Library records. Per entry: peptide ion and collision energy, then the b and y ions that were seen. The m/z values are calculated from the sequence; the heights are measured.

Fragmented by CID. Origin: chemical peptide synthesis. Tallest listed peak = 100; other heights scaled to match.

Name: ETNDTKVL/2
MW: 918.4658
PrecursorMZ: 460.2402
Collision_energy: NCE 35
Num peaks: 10
132.10 30 y(1)
231.17 78 y(2)
345.14 19 b(3)
359.27 100 y(3)
394.69 19 b(7)++
395.72 19 y(7)++
561.22 19 b(5)
575.34 30 y(5)
689.31 63 b(6)
788.38 70 b(7)

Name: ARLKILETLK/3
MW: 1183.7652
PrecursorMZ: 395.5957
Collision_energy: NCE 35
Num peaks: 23
147.11 17 y(1)
228.15 14 b(2)
235.17 4 b(4)++
260.20 4 y(2)
291.71 70 b(5)++
302.19 13 y(5)++
341.23 8 b(3)
348.25 27 b(6)++
358.73 34 y(6)++
361.24 23 y(3)
412.77 10 b(7)++
422.78 1 y(7)++
463.30 15 b(8)++
469.32 100 b(4)
479.32 3 y(8)++
490.29 63 y(4)
519.84 24 b(9)++
582.41 22 b(5)
603.37 83 y(5)
695.49 6 b(6)
716.46 10 y(6)
824.54 5 b(7)
925.58 1 b(8)

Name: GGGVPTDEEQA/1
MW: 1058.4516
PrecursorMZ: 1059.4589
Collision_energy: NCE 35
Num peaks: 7
584.27 2 b(7)
713.31 5 b(8)
789.33 100 y(7)
842.35 11 b(9)
888.39 2 y(8)
945.42 4 y(9)
970.41 19 b(10)

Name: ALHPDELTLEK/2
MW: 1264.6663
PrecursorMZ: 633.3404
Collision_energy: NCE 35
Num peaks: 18
276.16 3 y(2)
322.19 32 b(3)
389.24 1 y(3)
472.75 4 y(8)++
490.29 2 y(4)
534.27 2 b(5)
541.28 92 y(9)++
597.82 2 y(10)++
603.37 5 y(5)
663.31 1 b(6)
732.41 4 y(6)
776.39 2 b(7)
847.44 4 y(7)
877.44 2 b(8)
944.49 100 y(8)
990.53 2 b(9)
1081.55 3 y(9)
1119.57 5 b(10)

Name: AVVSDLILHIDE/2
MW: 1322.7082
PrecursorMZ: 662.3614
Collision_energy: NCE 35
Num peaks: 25
263.09 33 y(2)
270.18 8 b(3)
357.21 5 b(4)
376.17 26 y(3)
426.74 2 y(7)++
472.24 8 b(5)
474.78 19 b(9)++
513.23 73 y(4)
527.77 7 y(9)++
531.32 20 b(10)++
577.31 56 y(10)++
585.32 42 b(6)
588.83 100 b(11)++
626.31 54 y(5)
626.84 20 y(11)++
698.41 37 b(7)
739.40 52 y(6)
811.49 55 b(8)
852.48 19 y(7)
948.55 97 b(9)
967.51 17 y(8)
1054.54 43 y(9)
1061.64 97 b(10)
1153.61 36 y(10)
1176.66 59 b(11)

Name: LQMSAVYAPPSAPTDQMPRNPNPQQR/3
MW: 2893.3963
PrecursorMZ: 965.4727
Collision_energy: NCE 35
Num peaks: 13
630.33 3 b(6)
793.39 3 b(7)
839.91 2 y(14)++
864.43 15 b(8)
918.94 3 y(16)++
1015.99 100 y(18)++
1051.51 26 y(19)++
1133.05 35 y(20)++
1182.58 14 y(21)++
1184.06 6 b(22)++
1218.10 1 y(22)++
1261.61 3 y(23)++
1327.13 6 y(24)++

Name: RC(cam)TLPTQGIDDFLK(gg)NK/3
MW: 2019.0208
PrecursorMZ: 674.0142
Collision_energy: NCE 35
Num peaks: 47
209.60 1 b(3)++
252.15 1 y(3)++
261.16 17 y(2)
266.14 1 b(4)++
308.69 7 y(4)++
314.67 3 b(5)++
317.14 2 b(2)
365.19 5 b(6)++
382.23 7 y(5)++
418.19 7 b(3)
429.22 6 b(7)++
439.74 6 y(6)++
457.73 49 b(8)++
497.25 11 y(7)++
503.29 65 y(3)
514.27 29 b(9)++
531.27 100 b(4)
553.80 32 y(8)++
571.78 5 b(10)++
582.31 18 y(9)++
616.38 59 y(4)
628.32 6 b(5)
629.30 19 b(11)++
646.34 21 y(10)++
696.86 1 y(11)++
702.83 31 b(12)++
729.37 28 b(6)
745.39 24 y(12)++
759.37 19 b(13)++
763.45 23 y(5)
801.93 3 y(13)++
852.45 3 y(14)++
857.43 37 b(7)
878.47 35 y(6)
880.44 30 b(14)++
914.45 49 b(8)
932.47 3 y(15)++
937.46 9 b(15)++
993.50 93 y(7)
1027.54 12 b(9)
1106.58 8 y(8)
1142.56 4 b(10)
1163.61 24 y(9)
1257.59 6 b(11)
1291.66 1 y(10)
1404.66 2 b(12)
1517.74 1 b(13)

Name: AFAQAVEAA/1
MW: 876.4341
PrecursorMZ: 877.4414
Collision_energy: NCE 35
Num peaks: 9
389.20 1 y(4)
418.21 2 b(4)
460.24 3 y(5)
489.25 6 b(5)
588.31 30 b(6)
659.34 6 y(7)
717.36 39 b(7)
788.39 100 b(8)
806.40 1 y(8)

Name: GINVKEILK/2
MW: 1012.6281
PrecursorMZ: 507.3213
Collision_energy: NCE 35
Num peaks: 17
147.11 4 y(1)
171.11 7 b(2)
260.20 9 y(2)
285.16 23 b(3)
365.25 1 y(6)++
373.28 11 y(3)
384.22 10 b(4)
422.27 100 y(7)++
478.81 6 y(8)++
502.32 8 y(4)
512.32 1 b(5)
630.42 47 y(5)
641.36 11 b(6)
729.49 26 y(6)
754.45 18 b(7)
843.53 47 y(7)
867.53 33 b(8)

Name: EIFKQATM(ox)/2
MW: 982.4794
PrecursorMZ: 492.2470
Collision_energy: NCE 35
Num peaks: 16
166.05 50 y(1)
243.13 24 b(2)
267.10 100 y(2)
338.14 26 y(3)
359.20 5 b(6)++
371.18 67 y(6)++
390.20 7 b(3)
427.73 9 y(7)++
466.20 74 y(4)
518.30 3 b(4)
594.29 74 y(5)
646.36 3 b(5)
717.39 16 b(6)
741.36 88 y(6)
818.44 22 b(7)
854.44 3 y(7)

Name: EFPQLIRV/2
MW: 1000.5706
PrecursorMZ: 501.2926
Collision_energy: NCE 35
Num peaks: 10
274.19 47 y(2)
277.12 7 b(2)
363.24 100 y(6)++
387.27 16 y(3)
442.75 16 b(7)++
615.31 2 b(5)
628.41 4 y(5)
725.47 20 y(6)
728.40 4 b(6)
884.50 2 b(7)

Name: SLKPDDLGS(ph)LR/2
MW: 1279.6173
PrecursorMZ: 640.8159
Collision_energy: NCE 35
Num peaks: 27
201.12 2 b(2)
271.15 1 b(5)++
288.20 17 y(2)
313.16 4 y(5)++
328.67 2 b(6)++
329.22 10 b(3)
370.67 4 y(6)++
385.21 2 b(7)++
413.72 4 b(8)++
426.27 2 b(4)
428.18 15 y(7)++
455.20 4 y(3)
476.71 2 y(8)++
497.22 3 b(9)++
512.22 10 y(4)
541.30 48 b(5)
553.76 5 b(10)++
597.30 21 y(10)++
625.31 25 y(5)
656.33 20 b(6)
740.33 6 y(6)
769.41 4 b(7)
826.43 2 b(8)
855.36 26 y(7)
952.41 100 y(8)
1080.51 2 y(9)
1106.51 4 b(10)